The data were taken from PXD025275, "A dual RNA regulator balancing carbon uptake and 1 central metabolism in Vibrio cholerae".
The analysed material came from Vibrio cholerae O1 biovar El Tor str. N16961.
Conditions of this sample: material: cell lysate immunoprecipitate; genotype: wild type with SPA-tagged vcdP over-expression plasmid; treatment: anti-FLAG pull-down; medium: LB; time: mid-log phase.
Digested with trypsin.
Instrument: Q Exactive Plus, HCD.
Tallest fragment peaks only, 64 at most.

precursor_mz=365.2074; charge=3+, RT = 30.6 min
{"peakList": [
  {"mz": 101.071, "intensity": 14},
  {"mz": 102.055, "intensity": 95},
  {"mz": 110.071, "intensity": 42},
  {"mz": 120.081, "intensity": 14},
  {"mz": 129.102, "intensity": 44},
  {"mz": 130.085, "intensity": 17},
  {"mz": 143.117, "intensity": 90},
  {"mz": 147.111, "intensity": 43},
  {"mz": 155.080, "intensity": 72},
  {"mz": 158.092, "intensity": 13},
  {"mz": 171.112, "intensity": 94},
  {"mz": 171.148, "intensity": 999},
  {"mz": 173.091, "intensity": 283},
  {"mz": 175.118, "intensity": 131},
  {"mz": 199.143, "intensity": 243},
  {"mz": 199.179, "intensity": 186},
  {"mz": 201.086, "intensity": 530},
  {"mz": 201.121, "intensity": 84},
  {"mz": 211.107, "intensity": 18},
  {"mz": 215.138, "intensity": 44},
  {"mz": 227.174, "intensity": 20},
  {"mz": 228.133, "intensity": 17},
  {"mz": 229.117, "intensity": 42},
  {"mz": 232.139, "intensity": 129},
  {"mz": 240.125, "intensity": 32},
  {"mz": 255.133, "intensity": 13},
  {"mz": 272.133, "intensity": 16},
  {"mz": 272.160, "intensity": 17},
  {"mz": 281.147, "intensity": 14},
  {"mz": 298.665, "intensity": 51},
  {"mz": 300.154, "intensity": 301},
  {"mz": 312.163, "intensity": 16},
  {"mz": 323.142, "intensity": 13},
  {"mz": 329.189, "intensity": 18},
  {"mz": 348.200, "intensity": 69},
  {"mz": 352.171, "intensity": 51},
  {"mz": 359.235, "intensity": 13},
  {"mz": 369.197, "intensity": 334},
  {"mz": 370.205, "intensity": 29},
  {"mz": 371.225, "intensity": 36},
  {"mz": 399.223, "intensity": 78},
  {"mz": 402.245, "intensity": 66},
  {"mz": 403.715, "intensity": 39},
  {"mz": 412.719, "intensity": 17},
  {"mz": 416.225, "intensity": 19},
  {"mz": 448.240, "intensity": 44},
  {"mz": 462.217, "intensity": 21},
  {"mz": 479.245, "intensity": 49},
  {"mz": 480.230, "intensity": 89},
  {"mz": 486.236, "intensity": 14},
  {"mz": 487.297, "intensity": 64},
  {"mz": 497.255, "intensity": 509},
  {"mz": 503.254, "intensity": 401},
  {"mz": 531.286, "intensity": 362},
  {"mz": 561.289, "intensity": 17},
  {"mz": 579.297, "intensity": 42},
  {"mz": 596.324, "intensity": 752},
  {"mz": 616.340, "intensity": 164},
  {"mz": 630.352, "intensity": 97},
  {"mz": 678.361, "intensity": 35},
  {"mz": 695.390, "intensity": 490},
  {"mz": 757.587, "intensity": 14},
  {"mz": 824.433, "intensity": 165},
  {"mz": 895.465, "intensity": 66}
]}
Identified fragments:
- y1+, 175.118
- y2+, 232.139
- y3+, 369.197
- y4+, 497.255
- y5+, 596.324
- y5++, 298.665
- y6+, 695.390
- y6++, 348.200
- y7+, 824.433
- y7++, 412.719
- y8+, 895.465
- y8++, 448.240
- b2+, 199.143
- b4+, 399.223
- y1-NH3+, 158.092
- y3-NH3+, 352.171
- y4-H2O+, 479.245
- y4-NH3+, 480.230
- y5-NH3+, 579.297
- y6-NH3+, 678.361
- y7-H2O++, 403.715
- a2+, 171.148
- a4+, 371.225
- int(VA-CO), 143.117
- int(VA), 171.112
- int(AE-CO), 173.091
- int(AE), 201.086
- int(EV-CO), 201.121
- int(EV-H2O), 211.107
- int(VQ), 228.133
- int(EV), 229.117
- int(VAE), 300.154
- int(QHG), 323.142
- immonium Q, 101.071
- immonium E, 102.055
- immonium H, 110.071
Suggested sequence: VVAEVVQHGR (confident)
PTMs: none
Elemental formula: C47H80N16O14
Calculated mass: 1092.6040 Da
Mass error: -3.3 ppm
Explained intensity: 77%
Backbone bonds with an ion: 8 of 9
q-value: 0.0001
Species: Vibrio cholerae
Observed mass: 1092.600 Da
Residues whose order the peaks leave open: none